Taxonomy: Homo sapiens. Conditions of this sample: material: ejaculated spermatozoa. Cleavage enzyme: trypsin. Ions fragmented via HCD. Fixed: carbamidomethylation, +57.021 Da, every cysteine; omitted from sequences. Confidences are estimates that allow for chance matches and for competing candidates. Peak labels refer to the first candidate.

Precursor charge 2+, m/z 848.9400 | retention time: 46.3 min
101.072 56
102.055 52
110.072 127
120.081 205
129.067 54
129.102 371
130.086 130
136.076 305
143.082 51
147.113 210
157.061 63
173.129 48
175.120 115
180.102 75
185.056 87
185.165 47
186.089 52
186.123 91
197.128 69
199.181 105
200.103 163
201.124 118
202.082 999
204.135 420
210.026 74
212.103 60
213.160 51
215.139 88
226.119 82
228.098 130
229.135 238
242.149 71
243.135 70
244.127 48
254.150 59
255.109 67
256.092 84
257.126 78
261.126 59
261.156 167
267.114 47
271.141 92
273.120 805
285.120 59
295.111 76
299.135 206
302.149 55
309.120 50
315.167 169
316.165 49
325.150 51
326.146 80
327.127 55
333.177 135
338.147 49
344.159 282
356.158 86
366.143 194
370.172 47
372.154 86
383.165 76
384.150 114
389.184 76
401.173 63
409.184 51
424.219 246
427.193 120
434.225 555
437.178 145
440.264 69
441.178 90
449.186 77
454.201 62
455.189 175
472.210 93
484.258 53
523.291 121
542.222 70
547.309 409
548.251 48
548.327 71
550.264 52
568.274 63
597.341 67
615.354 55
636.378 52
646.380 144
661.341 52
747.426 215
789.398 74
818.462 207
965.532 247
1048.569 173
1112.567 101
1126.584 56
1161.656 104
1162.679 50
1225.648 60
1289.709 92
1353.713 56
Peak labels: 147.113 y1 +K; 204.135 y2 +G; 333.177 y3 +E; 434.225 y4 +T; 547.309 y5 +I; 646.380 y6 +V; 747.426 y7 +T; 818.462 y8 +A; 965.532 y9 +F; 1112.567 y10 +M(+15.99); 1225.648 y11 +L; 1353.713 y13 +GA; 202.082 b2 +SN; 273.120 b3 +A; 344.159 b4 +A; 129.102 y1-H2O; 130.086 y1-NH3; 186.123 y2-H2O; 315.167 y3-H2O; 1048.569 y10-CH4SO; 1161.656 y11-CH4SO; 1289.709 y13-CH4SO; 185.056 b2-NH3; 255.109 b3-H2O; 256.092 b3-NH3; 326.146 b4-H2O; 327.127 b4-NH3; 383.165 b5-H2O; 384.150 b5-NH3; 454.201 b6-H2O; 455.189 b6-NH3; 568.274 b7-NH3; 101.072 internal-AG-CO; 129.067 internal-AG; 143.082 internal-AA; 173.129 internal-TV-CO; 185.165 internal-VI-CO; 186.089 internal-NA; 197.128 internal-IT-H2O; 200.103 internal-AAG; 201.124 internal-TV; 213.160 internal-VI; 215.139 internal-IT; 242.149 internal-GAL; 257.126 internal-NAA; 261.126 internal-LM(+15.99); 271.141 internal-AAGA; 295.111 internal-M(+15.99)F; 389.184 internal-GALM(+15.99); 102.055 immonium E; 120.081 immonium F
Potential peptides: {"SNAAGALM(+15.99)FATVITEGK": "strong"}
Mods: oxidation on M8 | Precursor error: +9.0 ppm | Source protein: Radial spoke head 14 homolog (RSPH14, Q9UHP6) | Order not shown by the fragments: S1-N2, G5-A6